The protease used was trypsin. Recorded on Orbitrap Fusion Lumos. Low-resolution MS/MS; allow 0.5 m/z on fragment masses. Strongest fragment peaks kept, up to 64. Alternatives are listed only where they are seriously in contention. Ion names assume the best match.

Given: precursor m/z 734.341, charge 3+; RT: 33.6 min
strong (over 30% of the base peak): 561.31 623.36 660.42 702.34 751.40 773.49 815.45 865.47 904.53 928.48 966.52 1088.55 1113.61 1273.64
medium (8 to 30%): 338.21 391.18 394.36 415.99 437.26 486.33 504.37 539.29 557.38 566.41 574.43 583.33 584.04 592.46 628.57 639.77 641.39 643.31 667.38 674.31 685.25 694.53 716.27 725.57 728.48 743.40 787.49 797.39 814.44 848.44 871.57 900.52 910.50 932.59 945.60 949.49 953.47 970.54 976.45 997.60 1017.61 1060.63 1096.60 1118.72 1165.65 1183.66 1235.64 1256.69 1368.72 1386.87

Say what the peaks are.
338.21 (y2); 437.26 (y3); 566.41 (y4); 623.36 (y5); 751.40 (y6); 865.47 (y7); 966.52 (y8); 1113.61 (y9); 557.38 (y9++); 1273.64 (y10); 539.29 (b5); 702.34 (b6); 815.45 (b7); 928.48 (b8); 1088.55 (b9); 1235.64 (b10); 932.59 (b16++); 848.44 (y7-NH3); 1096.60 (y9-NH3); 1368.72 (y11-H2O); 797.39 (b7-H2O); 910.50 (b8-H2O); 674.31 (a6); 900.52 (a8); 728.48 (parent-H2O+++)

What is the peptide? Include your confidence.
#1 ANTHDYLLC(cam)FTNQGEVYR, very strong

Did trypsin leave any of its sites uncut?
No, none.

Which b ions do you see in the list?
b5, b6, b7, b8, b9, b10 and b16.